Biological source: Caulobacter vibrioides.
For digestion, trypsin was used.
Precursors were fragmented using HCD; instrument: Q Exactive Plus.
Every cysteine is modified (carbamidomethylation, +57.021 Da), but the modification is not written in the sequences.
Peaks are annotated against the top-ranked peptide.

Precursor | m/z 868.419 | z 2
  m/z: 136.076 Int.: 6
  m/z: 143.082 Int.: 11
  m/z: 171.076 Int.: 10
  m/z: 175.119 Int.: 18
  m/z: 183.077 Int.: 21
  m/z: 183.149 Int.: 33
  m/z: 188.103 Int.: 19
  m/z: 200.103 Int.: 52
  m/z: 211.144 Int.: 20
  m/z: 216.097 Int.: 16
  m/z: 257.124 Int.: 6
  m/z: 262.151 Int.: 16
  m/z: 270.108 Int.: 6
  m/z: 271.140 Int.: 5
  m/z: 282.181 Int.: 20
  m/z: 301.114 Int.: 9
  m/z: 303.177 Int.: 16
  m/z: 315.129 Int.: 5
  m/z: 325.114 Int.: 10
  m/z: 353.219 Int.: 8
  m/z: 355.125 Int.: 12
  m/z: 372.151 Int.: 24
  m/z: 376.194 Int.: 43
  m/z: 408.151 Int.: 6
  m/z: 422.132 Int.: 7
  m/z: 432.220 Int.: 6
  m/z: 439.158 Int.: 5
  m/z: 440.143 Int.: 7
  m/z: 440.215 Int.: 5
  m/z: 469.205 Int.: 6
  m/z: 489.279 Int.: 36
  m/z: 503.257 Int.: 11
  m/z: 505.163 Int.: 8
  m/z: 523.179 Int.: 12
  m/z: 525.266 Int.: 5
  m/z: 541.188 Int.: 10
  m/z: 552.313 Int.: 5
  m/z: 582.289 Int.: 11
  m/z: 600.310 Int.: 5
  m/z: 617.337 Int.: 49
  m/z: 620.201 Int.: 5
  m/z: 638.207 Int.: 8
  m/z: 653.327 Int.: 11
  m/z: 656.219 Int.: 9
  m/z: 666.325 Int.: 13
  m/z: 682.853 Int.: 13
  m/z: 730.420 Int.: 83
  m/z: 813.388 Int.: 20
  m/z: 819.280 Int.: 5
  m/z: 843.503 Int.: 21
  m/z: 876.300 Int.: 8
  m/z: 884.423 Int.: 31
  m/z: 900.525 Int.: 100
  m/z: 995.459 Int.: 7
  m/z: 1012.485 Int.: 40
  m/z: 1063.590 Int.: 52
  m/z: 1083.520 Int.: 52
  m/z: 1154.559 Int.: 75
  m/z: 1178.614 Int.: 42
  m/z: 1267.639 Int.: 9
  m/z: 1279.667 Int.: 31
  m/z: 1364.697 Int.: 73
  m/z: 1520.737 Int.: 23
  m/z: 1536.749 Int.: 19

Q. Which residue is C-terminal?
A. Arginine (R).

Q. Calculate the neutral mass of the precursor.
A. 1734.823 Da. Working: subtract the proton mass 1.00728 from the m/z, then multiply by 2.

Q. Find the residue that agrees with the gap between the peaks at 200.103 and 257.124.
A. Peak-to-peak difference 57.021; matches glycine (G), residue mass 57.021.

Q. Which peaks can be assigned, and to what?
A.
| m/z | ion |
|---|---|
| 1154.559 | y11 |
| 1364.697 | y13 |
| 200.103 | b2 |
| 1083.520 | y10 |
| 1012.485 | y9 |
| 183.149 | internal PI-CO |
| 884.423 | y8 |
| 372.151 | b4 |
| 183.077 | b2-NH3 |
| 282.181 | internal PIA |
| 211.144 | internal PI |
| 813.388 | y7 |
| 1536.749 | y15 |
| 175.119 | y1 |
| 303.177 | y3 |
| 666.325 | y6 |
| 682.853 | y13++ |
| 355.125 | b4-NH3 |
| 582.289 | b6 |
| 143.082 | internal AA |
| 503.257 | y5 |
| 653.327 | b7 |
| 1267.639 | y12 |
| 301.114 | internal QGD |
| 353.219 | internal PIAA |
| 995.459 | y9-NH3 |
| 432.220 | y4 |
| 469.205 | b5 |
| 270.108 | internal GDP |
| 257.124 | b3 |
| 136.076 | Imm-Y |
| 271.140 | internal AAQ |
| 552.313 | internal PIAAQA |

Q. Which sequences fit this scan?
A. AQGDPIAAQAFYAEGAR, good, 90%